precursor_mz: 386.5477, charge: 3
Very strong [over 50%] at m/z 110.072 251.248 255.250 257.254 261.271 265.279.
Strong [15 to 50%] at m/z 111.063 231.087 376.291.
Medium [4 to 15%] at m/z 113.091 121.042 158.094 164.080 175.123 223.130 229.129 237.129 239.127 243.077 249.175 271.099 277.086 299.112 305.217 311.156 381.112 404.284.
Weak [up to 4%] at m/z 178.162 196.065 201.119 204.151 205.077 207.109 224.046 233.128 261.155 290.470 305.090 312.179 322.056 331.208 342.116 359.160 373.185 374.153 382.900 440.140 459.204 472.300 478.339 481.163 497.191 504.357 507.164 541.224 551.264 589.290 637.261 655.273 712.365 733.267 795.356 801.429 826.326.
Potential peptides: not identified

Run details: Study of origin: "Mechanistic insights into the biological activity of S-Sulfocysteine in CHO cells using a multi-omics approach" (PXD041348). This one is from Cricetulus griseus. Experimental condition: run type: fraction series; strain: CHO-K1 GS; material: cells; extract: tryptic peptides, high pH reversed-phase fraction; fraction: fraction 4. The protein sample was treated with trypsin for digestion. Instrument of acquisition: timsTOF Pro.